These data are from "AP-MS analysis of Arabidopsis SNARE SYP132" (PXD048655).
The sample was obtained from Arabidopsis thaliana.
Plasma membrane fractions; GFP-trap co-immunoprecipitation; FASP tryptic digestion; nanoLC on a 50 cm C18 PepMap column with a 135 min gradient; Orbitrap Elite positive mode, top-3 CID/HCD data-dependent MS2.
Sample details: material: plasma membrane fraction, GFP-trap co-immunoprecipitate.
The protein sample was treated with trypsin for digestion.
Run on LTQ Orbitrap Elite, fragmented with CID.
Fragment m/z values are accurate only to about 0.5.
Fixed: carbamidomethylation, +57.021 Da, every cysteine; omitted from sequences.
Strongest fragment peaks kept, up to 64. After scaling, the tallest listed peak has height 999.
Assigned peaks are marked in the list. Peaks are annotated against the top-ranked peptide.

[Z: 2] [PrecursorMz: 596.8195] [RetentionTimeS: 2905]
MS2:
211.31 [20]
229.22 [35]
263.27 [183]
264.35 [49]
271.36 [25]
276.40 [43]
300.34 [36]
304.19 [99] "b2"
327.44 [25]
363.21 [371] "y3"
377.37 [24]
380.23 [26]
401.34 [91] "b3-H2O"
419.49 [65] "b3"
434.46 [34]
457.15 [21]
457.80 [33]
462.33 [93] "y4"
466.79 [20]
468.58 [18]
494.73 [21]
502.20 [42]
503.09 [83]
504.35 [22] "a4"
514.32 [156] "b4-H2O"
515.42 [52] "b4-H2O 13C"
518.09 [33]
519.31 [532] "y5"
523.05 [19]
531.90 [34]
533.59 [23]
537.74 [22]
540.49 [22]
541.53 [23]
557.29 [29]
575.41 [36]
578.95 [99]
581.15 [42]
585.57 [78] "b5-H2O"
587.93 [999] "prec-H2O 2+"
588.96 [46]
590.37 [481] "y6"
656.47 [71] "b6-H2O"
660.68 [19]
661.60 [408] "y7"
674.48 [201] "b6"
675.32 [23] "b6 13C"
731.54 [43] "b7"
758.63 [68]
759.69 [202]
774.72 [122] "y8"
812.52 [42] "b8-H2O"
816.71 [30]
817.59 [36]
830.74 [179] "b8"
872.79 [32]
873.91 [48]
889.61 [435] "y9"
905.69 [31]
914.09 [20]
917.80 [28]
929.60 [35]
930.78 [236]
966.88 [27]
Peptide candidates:
  LW(+3.99)DLAAGVSTR, 0.90
Modified residues: oxidation to kynurenine on W2
Elemental formula: C52H85N15O17
Calculated mass: 1191.6248 Da
Bond coverage: 7 of 10
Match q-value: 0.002
Residues whose order the peaks leave open: L1-W2, S9-R11